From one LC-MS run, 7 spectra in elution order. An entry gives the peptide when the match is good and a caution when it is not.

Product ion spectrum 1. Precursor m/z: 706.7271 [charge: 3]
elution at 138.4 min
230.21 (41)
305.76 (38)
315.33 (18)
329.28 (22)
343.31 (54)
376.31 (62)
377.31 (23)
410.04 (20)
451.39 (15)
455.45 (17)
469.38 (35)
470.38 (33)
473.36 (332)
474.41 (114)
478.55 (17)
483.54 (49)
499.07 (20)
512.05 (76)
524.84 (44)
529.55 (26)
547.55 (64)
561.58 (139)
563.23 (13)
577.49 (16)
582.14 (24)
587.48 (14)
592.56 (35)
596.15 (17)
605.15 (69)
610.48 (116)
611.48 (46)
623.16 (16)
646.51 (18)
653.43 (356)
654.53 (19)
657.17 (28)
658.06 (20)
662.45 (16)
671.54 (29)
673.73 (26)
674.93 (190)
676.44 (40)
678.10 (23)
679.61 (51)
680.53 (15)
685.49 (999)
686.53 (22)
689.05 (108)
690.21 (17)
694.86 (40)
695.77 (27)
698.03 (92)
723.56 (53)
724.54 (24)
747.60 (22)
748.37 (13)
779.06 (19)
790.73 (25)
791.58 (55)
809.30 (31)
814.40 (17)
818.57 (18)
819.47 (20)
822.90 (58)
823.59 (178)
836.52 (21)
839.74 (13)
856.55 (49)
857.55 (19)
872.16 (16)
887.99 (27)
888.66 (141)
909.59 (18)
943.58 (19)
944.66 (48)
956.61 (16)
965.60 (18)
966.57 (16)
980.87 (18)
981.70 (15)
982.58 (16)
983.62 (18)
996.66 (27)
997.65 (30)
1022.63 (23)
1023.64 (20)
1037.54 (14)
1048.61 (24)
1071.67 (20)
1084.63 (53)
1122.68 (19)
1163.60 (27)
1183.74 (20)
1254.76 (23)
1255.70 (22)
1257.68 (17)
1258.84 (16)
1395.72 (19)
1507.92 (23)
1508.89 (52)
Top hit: [+229.1629]-LPFC[+57.0215]AM[+15.9949]GVSSVIHPK[+229.1629] picked at isotope +1
Conf.: 99%
Monoisotopic mass: 2116.1579 Da
Species: Homo sapiens
Observed mass: 2117.159 Da (M+1 peak)
Residues the ladder does not order: P2-C4, A5-G7, S9-V11
Peaks accounted for: 685.49 [y11^2] | 473.36 [y2] | 561.58 [b8^2] | 610.48 [y3] | 474.41 [y2 isotope] | 689.05 [b11-H2O^2] | 698.03 [b11^2] | 376.31 [y1] | 822.90 [b13^2] | 343.31 [b1] | 723.56 [y4] | 611.48 [y3 isotope] | 305.76 [y3^2] | 887.99 [y14^2] | 996.66 [y7] | 724.54 [y4 isotope] | 1507.92 [b12] | 1022.63 [b7] | 747.60 [b4]

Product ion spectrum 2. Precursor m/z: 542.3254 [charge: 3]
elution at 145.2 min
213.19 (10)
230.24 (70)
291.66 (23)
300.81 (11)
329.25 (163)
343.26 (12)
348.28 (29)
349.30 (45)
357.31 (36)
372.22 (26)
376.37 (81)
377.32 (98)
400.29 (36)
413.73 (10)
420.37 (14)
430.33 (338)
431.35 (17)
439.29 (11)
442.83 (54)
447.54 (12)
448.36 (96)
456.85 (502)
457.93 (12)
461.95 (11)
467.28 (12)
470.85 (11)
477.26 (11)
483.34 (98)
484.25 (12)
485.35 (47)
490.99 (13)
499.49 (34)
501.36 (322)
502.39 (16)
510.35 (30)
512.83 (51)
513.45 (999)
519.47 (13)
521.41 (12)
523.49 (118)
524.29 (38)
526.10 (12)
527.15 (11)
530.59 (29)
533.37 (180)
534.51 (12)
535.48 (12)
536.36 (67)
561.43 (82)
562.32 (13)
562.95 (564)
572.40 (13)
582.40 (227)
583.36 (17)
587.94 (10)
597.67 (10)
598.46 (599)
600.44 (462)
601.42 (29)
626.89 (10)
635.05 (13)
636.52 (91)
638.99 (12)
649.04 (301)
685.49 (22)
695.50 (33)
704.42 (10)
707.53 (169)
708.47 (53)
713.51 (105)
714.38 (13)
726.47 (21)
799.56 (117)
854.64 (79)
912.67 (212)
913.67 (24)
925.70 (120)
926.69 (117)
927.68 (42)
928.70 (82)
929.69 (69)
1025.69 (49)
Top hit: [+229.1629]-LGN[+0.9840]GINIIVATPGR
Conf.: 90%
Monoisotopic mass: 1623.9511 Da
Species: Homo sapiens
Observed mass: 1623.954 Da
Residues the ladder does not order: L1-G2, N3-I5, P12-R14
Peaks accounted for: 513.45 [b8^2] | 598.46 [b10^2] | 562.95 [b9^2] | 456.85 [b7^2] | 600.44 [y6] | 430.33 [y4] | 501.36 [y5] | 649.04 [b11^2] | 582.40 [y6-H2O] | 912.67 [b7] | 329.25 [y3] | 799.56 [b6] | 713.51 [y7] | 483.34 [y5-H2O] | 1025.69 [b8] | 357.31 [y7^2] | 400.29 [b2] | 695.50 [y7-H2O] | 601.42 [y6 isotope] | 348.28 [y7-H2O^2] | 913.67 [b7 isotope] | 685.49 [b5] | 431.35 [y4 isotope] | 583.36 [y6-H2O isotope] | 502.39 [y5 isotope] | 714.38 [y7 isotope] | 484.25 [y5-H2O isotope]

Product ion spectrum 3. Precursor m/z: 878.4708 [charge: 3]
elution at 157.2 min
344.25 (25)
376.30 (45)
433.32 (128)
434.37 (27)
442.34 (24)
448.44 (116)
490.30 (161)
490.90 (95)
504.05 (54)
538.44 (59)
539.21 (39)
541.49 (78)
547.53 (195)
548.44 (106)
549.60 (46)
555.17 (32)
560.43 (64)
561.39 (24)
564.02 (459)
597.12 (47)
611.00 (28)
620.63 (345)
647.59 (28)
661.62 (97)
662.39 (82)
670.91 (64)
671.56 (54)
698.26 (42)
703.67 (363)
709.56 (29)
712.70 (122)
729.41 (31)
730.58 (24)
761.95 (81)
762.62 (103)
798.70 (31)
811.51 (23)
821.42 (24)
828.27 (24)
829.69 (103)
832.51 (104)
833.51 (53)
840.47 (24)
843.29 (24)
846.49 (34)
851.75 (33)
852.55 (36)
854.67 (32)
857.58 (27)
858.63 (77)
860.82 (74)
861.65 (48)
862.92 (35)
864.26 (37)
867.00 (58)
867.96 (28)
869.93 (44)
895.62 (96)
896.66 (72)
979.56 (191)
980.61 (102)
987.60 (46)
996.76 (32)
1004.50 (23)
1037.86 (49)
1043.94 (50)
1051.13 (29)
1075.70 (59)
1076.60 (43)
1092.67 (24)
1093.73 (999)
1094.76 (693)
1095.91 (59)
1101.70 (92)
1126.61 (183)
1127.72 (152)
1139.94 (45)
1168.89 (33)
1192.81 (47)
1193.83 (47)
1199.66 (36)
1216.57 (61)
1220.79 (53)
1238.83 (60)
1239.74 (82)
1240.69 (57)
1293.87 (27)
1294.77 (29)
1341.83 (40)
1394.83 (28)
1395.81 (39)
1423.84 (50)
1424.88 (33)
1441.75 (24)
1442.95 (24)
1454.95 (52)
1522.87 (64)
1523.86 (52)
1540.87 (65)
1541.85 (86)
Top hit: [+229.1629]-NTN[+0.9840]GSQFFITTVPTPHLDGK[+229.1629]
Conf.: 90%
Other candidates: [+229.1629]-NTNGSQ[+0.9840]FFITTVPTPHLDGK[+229.1629] - 5%
Monoisotopic mass: 2632.3903 Da
Species: Homo sapiens
Observed mass: 2632.391 Da
Residues the ladder does not order: T2-N3, G4-Q6
Peaks accounted for, taking the likeliest candidate: 1093.73 [y8] | 1094.76 [y8 isotope] | 564.02 [b8^2] | 620.63 [b9^2] | 547.53 [y8^2] | 979.56 [b7] | 1126.61 [b8] | 490.30 [b7^2] | 1127.72 [b8 isotope] | 433.32 [y2] | 712.70 [b11-H2O^2] | 448.44 [y6^2] | 548.44 [y3] | 832.51 [b6] | 980.61 [b7 isotope] | 661.62 [y4] | 895.62 [y6] | 1239.74 [b9] | 761.95 [b12-H2O^2] | 1540.87 [b12] | 1522.87 [b12-H2O] | 670.91 [b10^2] | 560.43 [b3] | 1075.70 [y8-H2O] | 1240.69 [b9 isotope] | 833.51 [b6 isotope] | 1423.84 [b11-H2O] | 1192.81 [y9] | 549.60 [y3 isotope] | 376.30 [y1] | 1076.60 [y8-H2O isotope] | 1424.88 [b11-H2O isotope] | 996.76 [y7] | 798.70 [y5] | 647.59 [y10^2] | 1394.83 [y11] | 1293.87 [y10] | 434.37 [y2 isotope] | 344.25 [b1] | 561.39 [b3 isotope] | 1442.95 [b11 isotope] | 1441.75 [b11]

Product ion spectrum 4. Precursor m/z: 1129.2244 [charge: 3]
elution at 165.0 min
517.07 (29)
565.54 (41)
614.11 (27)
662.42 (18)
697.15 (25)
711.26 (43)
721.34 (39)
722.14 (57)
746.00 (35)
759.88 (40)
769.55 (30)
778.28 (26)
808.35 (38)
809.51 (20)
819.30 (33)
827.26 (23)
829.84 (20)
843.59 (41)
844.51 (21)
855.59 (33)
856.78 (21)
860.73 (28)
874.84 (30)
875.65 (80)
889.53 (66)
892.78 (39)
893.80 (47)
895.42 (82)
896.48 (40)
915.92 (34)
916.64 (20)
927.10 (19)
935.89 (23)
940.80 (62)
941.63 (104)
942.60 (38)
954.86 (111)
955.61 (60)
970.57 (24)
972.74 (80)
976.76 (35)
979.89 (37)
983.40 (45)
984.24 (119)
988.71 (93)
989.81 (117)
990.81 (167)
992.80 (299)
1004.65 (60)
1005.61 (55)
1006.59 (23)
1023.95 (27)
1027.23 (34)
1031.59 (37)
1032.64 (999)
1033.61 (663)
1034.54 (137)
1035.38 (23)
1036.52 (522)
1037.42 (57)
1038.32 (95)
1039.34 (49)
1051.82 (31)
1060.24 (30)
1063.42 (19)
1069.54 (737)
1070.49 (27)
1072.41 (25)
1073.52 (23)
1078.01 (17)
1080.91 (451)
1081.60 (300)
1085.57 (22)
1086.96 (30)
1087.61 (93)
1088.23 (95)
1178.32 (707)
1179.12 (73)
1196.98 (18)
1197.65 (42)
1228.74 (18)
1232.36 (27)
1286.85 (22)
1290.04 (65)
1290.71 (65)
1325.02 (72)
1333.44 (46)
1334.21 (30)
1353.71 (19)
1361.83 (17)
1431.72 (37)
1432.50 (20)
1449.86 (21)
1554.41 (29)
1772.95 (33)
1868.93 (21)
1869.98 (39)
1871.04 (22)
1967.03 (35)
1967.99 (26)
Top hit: [+229.1629]-YGPQYGHPPPPPPPPEYGPHADSPVLMVY
Conf.: 75%
Observed mass: 3384.651 Da
Peaks accounted for: 1080.91 [y20^2] | 954.86 [b25^3] | 895.42 [b6] | 896.48 [b6 isotope] | 721.34 [y6] | 808.35 [y7] | 1868.93 [y17] | 809.51 [y7 isotope] | 1228.74 [y11]

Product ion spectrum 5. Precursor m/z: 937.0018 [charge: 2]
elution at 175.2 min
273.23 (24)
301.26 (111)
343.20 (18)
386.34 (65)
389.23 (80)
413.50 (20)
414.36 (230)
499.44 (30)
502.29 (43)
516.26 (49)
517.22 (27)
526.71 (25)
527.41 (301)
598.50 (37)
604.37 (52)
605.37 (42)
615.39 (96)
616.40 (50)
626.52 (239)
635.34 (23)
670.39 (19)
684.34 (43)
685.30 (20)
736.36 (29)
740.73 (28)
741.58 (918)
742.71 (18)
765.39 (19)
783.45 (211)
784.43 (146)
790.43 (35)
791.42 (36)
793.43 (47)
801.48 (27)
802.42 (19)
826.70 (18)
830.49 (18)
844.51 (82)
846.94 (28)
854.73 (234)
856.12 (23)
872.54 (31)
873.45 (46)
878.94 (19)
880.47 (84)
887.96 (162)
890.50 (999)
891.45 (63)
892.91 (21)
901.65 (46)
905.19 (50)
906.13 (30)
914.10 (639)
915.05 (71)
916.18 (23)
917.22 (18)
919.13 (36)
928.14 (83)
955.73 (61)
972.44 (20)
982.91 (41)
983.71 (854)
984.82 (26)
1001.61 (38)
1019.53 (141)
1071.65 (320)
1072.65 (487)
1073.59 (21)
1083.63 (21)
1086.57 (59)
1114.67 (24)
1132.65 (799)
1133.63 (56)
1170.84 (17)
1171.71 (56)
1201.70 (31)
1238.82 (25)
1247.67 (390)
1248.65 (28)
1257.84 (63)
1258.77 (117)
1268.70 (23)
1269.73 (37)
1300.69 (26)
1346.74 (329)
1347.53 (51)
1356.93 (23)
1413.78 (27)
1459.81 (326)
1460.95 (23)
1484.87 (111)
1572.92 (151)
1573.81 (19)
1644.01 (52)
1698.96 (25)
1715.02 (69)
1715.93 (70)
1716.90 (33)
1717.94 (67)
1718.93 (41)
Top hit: [+229.1629]-AILVDLEPGTMDS[+27.9949]VR
Conf.: 85%
Monoisotopic mass: 1871.9866 Da
Observed mass: 1871.989 Da
Residues the ladder does not order: M11-D12, S13-V14
Peaks accounted for: 890.50 [y8] | 741.58 [b5] | 983.71 [b7] | 1132.65 [y10] | 1247.67 [y11] | 1346.74 [y12] | 1459.81 [y13] | 527.41 [b3] | 626.52 [b4] | 854.73 [b6] | 414.36 [b2] | 1572.92 [y14] | 1019.53 [y9] | 301.26 [b1] | 1484.87 [b12] | 615.39 [y11-H2O^2] | 928.14 [precursor-H2O^2] | 389.23 [y3] | 386.34 [a2] | 891.45 [y8 isotope] | 955.73 [a7] | 1133.63 [y10 isotope] | 793.43 [y7] | 873.45 [y8-NH3] | 1001.61 [y9-H2O] | 598.50 [a4] | 872.54 [y8-H2O] | 499.44 [a3] | 736.36 [y6] | 1248.65 [y11 isotope] | 984.82 [b7 isotope] | 1698.96 [b14] | 1238.82 [b10] | 273.23 [a1] | 1114.67 [y10-H2O] | 1460.95 [y13 isotope] | 635.34 [y5] | 1573.81 [y14 isotope] | 826.70 [a6] | 742.71 [b5 isotope]

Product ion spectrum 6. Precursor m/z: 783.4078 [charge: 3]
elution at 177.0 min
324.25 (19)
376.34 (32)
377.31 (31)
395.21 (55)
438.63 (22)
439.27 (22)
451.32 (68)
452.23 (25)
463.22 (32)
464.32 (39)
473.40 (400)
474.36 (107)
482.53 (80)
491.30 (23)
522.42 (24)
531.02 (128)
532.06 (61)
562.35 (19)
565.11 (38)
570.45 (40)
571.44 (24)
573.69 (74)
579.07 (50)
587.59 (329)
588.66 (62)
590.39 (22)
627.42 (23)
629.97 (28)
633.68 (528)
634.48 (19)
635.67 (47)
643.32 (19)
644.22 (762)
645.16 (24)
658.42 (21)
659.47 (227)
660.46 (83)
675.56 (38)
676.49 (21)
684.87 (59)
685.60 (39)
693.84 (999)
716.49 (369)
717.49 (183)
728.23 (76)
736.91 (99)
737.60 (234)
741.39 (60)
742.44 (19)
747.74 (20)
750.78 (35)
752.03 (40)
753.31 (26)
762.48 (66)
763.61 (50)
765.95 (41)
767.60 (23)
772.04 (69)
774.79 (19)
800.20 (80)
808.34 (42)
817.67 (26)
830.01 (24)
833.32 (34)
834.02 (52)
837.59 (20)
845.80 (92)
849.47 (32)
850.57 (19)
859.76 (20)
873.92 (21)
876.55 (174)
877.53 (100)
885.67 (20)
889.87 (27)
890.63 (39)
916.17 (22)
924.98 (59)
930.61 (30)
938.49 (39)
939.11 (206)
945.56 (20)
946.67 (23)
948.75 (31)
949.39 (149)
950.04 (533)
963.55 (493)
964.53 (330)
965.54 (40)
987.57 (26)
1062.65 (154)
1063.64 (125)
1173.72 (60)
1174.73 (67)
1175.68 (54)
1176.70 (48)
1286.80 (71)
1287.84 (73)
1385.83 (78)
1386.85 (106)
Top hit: [+229.1629]-FSPNSSNPIIVSC[+57.0215]GWD[-18.0106]K[+229.1629]
Conf.: 90%
Monoisotopic mass: 2347.2036 Da
Species: Homo sapiens
Observed mass: 2347.202 Da
Residues the ladder does not order: F1-S2, P3-N4, N7-P8, V11-S12
Peaks accounted for: 693.84 [y10^2 or b11^2] | 644.22 [b10^2] | 963.55 [y6 or b7] | 473.40 [y2] | 716.49 [y4] | 587.59 [b9^2] | 659.47 [y3] | 717.49 [y4 isotope] | 876.55 [y5] | 1062.65 [y7] | 531.02 [b8^2] | 1063.64 [y7 isotope] | 474.36 [y2 isotope] | 877.53 [y5 isotope] | 736.91 [b12^2] | 845.80 [b14^2] | 660.46 [y3 isotope] | 1286.80 [b10] | 762.48 [b5] | 1173.72 [b9] | 464.32 [b2] | 675.56 [b4] | 849.47 [b6] | 376.34 [y1] | 658.42 [b4-NH3] | 676.49 [b4 isotope] | 850.57 [b6 isotope]

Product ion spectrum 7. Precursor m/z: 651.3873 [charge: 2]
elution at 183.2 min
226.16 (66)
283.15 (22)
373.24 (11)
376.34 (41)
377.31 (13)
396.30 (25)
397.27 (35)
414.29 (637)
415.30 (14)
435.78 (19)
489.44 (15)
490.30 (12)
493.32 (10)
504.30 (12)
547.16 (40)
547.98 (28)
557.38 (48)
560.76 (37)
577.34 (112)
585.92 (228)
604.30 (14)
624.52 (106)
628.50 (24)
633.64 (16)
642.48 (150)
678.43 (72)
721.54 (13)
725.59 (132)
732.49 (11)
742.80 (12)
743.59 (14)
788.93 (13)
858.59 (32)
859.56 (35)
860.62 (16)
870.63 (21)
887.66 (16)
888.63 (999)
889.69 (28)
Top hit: [+229.1629]-LAPITYPQGL
Conf.: 75%
Observed mass: 1300.760 Da
Peaks accounted for: 888.63 [y8 or b6] | 414.29 [y4] | 642.48 [precursor-H2O^2] | 725.59 [b5] | 577.34 [y5] | 624.52 [b4] | 678.43 [y6] | 397.27 [y4-NH3] | 415.30 [y4 isotope]

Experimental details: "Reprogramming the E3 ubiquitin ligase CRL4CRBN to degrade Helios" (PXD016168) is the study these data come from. Sample: Homo sapiens. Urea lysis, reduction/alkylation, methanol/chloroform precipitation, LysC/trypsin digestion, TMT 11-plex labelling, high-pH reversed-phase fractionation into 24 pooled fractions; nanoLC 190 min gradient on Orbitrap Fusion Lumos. Conditions of this sample: run type: fraction series; strain: Jurkat; material: cells; health: T-cell acute lymphoblastic leukemia cell line; time: 4 hours; tmt channels: vehicle (DMSO) x3, ALV1 1 µM, ALV2 1 µM; fraction: 18. The digest was prepared with trypsin. Peptides were fragmented with CID and the spectra were recorded on Orbitrap Fusion Lumos. Fragment masses are of low resolution, good to about 0.5 m/z.